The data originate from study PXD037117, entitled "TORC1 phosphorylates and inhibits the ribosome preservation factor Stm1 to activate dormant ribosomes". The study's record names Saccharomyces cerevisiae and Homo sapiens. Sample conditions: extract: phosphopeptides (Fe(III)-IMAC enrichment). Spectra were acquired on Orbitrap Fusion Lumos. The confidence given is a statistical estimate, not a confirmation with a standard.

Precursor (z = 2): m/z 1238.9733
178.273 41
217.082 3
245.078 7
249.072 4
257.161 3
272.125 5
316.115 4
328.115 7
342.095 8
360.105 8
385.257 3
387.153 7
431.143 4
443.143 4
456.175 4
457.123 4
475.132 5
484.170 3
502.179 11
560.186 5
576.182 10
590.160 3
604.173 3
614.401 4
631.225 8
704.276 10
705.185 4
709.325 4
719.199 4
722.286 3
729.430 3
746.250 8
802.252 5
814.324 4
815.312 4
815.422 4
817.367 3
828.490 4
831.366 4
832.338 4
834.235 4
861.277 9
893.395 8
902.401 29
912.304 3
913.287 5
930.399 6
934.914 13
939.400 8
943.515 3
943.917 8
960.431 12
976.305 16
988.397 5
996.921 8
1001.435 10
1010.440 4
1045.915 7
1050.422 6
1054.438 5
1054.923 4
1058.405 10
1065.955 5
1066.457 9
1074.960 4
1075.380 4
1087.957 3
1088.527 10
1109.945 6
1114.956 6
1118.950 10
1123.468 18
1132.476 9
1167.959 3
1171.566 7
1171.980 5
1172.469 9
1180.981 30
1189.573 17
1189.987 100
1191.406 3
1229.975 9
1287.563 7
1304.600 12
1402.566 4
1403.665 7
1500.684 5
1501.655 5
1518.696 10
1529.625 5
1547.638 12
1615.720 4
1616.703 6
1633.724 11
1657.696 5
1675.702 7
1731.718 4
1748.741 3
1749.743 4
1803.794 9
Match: AAEDDEDDDVDTKKQKT[Phospho]DEDD
Reliability: very strong
Precursor mass error: +1.4 ppm; Share of listed intensity explained: 72%; Cleavages seen: 17 of 20; Measured neutral mass: 2475.932 Da; Residues the ladder does not order: T12-K13, T17-D18
Annotation: 249.072 is y2+, 802.252 is y6+, 1058.405 is y8+, 1287.563 is y10+, 1402.566 is y11+, 1501.655 is y12+, 1616.703 is y13+, 1731.718 is y14+, 988.397 is y16++, 1045.915 is y17++, 1167.959 is y19++, 272.125 is b3+, 387.153 is b4+, 502.179 is b5+, 631.225 is b6+, 746.250 is b7+, 861.277 is b8+, 976.305 is b9+, 1075.380 is b10+, 1547.638 is b14+, 1675.702 is b15+, 1803.794 is b16+, 902.401 is b16++, 1050.422 is b18++, 1114.956 is b19++, 1172.469 is b20++, 360.105 is y3-H2O+, 475.132 is y4-H2O+, 576.182 is y5-H3PO4+, 704.276 is y6-H3PO4+, 832.338 is y7-H3PO4+, 912.304 is y7-H2O+, 913.287 is y7-NH3+, 960.431 is y8-H3PO4+, 1088.527 is y9-H3PO4+, 1189.573 is y10-H3PO4+, 1304.600 is y11-H3PO4+, 1403.665 is y12-H3PO4+, 1518.696 is y13-H3PO4+, 1633.724 is y14-H3PO4+, 817.367 is y14-H3PO4++, 1748.741 is y15-H3PO4+, 939.400 is y16-H3PO4++, 996.921 is y17-H3PO4++, 1054.438 is y18-H3PO4++, 1118.950 is y19-H3PO4++, 484.170 is b5-H2O+, 1529.625 is b14-H2O+, 1657.696 is b15-H2O+, 893.395 is b16-H2O++, 943.917 is b17-H3PO4++, 1001.435 is b18-H3PO4++, 1065.955 is b19-H3PO4++, 1123.468 is b20-H3PO4++, 1189.987 is precursor-H3PO4++, 1229.975 is precursor-H2O++, 217.082 is internal DT, 245.078 is internal ED, 257.161 is internal KQ, 316.115 is internal AED, 385.257 is internal KKQ, 431.143 is internal AEDD, 1054.923 is y18-H3PO4++ M+1, 1066.457 is b19-H3PO4++ M+1, 1749.743 is y15-H3PO4+ M+1